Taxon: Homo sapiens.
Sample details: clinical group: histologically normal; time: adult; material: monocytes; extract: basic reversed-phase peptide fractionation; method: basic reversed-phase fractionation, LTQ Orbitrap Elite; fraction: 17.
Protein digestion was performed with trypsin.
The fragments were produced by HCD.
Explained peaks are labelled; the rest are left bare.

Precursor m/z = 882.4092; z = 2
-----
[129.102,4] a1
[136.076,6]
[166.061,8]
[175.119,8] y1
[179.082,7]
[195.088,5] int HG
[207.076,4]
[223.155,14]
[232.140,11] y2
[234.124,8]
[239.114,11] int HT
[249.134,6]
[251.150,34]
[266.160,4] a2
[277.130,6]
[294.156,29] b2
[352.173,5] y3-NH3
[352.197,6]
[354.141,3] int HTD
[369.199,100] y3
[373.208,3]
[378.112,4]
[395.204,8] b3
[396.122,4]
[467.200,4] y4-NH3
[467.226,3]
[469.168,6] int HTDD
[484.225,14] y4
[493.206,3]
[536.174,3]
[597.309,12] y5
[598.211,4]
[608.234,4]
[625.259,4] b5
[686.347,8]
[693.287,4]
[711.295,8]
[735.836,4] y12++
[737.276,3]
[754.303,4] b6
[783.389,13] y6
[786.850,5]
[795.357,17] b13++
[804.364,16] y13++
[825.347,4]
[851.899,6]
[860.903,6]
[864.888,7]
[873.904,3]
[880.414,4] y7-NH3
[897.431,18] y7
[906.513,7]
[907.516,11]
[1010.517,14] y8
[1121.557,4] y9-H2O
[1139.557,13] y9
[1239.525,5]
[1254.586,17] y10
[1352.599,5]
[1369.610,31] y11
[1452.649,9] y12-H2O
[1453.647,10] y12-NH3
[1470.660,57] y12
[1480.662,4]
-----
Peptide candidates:
1. (carb)-LHTDDELNWLDHGR | 0.99
Mods: carbamylation on the N-terminus
Chemical formula: C75H110N24O26
Precursor error: +0.9 ppm
Protein match: Talin-1 (TLN1, Q9Y490)
Residues: 165-178
Species: Homo sapiens